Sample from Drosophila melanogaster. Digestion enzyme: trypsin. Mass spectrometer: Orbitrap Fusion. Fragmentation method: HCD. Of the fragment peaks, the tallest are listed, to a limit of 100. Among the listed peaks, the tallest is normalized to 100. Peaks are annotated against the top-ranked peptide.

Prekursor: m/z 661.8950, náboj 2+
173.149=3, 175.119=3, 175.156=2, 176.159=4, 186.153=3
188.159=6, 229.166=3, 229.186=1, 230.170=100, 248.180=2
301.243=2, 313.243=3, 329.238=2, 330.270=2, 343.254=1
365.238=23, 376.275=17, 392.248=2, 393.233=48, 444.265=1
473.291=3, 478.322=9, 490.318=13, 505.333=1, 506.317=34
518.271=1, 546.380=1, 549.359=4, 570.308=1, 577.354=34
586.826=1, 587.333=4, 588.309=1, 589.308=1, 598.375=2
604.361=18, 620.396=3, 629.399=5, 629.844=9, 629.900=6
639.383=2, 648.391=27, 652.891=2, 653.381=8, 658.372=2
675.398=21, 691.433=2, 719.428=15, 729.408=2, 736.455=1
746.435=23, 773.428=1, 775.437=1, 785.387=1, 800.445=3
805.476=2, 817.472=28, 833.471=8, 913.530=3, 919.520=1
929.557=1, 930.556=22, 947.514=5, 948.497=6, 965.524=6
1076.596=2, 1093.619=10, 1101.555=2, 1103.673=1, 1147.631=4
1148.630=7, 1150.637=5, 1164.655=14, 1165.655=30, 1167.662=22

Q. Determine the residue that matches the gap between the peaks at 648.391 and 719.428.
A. The distance between the peaks is 71.037, which fits the residue mass of alanine (A), 71.037.

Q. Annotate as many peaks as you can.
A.
230.170  tag ion
365.238  a(1)
376.275  y(1)
393.233  b(1)
473.291  y(2)-NH3
478.322  a(2)
490.318  y(2)
506.317  b(2)
549.359  a(3)
577.354  b(3)
587.333  y(3)-NH3
604.361  y(3)
620.396  a(4)
648.391  b(4)
652.891  parent-H2O++
653.381  parent-NH3++
658.372  y(4)-NH3
675.398  y(4)
691.433  a(5)
719.428  b(5)
729.408  y(5)-NH3
746.435  y(5)
800.445  y(6)-NH3
805.476  a(6)
817.472  y(6)
833.471  b(6)
913.530  y(7)-NH3
919.520  a(7)
930.556  y(7)
947.514  b(7)

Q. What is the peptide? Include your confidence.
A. (tmt)-YLAAANNK(tmt) (prob. 0.99)

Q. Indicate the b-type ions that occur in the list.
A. b1, b2, b3, b4, b5, b6 and b7.

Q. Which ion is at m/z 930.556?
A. The ion at m/z 930.556 is y(7), corresponding to the last 7 residues (LAAANNK), charge 1+.